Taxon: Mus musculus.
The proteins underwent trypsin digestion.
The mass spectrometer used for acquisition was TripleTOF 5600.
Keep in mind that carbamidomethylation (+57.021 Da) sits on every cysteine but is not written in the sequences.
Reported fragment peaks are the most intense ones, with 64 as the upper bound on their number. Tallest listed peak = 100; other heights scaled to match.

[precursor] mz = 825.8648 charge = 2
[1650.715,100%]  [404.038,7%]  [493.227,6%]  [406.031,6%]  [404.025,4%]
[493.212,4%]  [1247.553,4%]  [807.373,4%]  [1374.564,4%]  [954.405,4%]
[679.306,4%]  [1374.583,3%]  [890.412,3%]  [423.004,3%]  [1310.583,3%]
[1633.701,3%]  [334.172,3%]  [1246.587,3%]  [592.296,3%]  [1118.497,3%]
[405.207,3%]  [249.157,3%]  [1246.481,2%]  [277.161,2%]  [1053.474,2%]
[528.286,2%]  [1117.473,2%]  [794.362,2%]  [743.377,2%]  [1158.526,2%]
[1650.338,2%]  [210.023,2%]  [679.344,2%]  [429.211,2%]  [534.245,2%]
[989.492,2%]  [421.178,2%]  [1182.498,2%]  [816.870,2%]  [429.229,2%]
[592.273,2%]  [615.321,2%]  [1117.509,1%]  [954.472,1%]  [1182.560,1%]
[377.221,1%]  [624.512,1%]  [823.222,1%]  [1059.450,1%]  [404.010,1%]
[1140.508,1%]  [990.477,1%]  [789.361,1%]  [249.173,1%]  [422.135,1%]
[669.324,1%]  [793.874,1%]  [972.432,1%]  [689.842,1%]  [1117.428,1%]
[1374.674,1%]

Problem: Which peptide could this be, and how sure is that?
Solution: YLGAEYM[+15.9949]QSVGNM[+15.9949]R
Confidence: 0.99
Close rivals: -

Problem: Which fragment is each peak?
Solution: 249.16 -> a2 | 334.17 -> b3 | 405.21 -> b4 | 493.21 -> y4 | 528.29 -> y5-CH4SO | 592.30 -> y5 | 615.32 -> y6-CH4SO | 679.31 -> y6 | 743.38 -> y7-CH4SO | 789.36 -> y7-H2O | 807.37 -> y7 | 816.87 -> parent-H2O++ | 890.41 -> y8-CH4SO | 954.41 -> y8 | 972.43 -> b8 | 1053.47 -> y9-CH4SO | 1059.45 -> b9 | 1117.47 -> y9 | 1140.51 -> b10-H2O | 1158.53 -> b10 | 1374.58 -> y12 | 1650.72 -> parent

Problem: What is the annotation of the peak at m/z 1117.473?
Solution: The peak at m/z 1117.473 is y9: the last 9 residues (YMQSVGNMR), charge 1+.